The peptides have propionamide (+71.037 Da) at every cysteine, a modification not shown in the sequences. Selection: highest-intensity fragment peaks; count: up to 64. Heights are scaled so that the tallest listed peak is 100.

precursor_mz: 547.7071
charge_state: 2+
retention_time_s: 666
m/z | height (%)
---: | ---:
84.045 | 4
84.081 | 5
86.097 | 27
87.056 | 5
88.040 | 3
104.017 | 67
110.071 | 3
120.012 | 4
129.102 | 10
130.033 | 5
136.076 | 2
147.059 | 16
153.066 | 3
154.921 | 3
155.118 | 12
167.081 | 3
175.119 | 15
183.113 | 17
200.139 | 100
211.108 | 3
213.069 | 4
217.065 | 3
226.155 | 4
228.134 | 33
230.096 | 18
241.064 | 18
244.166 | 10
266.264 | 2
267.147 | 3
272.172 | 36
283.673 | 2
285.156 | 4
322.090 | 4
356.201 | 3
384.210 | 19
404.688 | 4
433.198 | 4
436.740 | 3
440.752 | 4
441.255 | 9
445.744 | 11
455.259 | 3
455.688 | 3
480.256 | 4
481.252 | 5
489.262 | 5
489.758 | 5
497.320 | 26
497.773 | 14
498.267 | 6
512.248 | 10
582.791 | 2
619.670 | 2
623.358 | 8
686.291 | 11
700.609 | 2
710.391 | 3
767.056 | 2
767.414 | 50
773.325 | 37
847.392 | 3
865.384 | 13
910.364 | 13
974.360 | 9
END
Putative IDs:
1. CM(ox)SCSSYR, good
Molecular formula: C41H67N13O16S3
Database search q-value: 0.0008
Protein: Receptor-type tyrosine-protein phosphatase zeta (PTPRZ1, P23471)
Location: 1442-1449
Taxon: Homo sapiens
Precursor neutral mass: 1093.400 Da
Labelled peaks: {"y6": 773.325, "a1": 147.059, "y1": 175.119, "y5": 686.291, "y4": 512.248, "b2": 322.090, "Y immonium": 136.076}

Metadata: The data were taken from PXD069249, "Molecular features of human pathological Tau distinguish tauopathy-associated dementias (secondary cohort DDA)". organism=Homo sapiens. Sample conditions: material: brain tissue, Brodmann area 39; extract: sarkosyl-insoluble fraction; clinical group: corticobasal degeneration. The digestion used trypsin. Instrument = Q Exactive HF; fragmentation = HCD.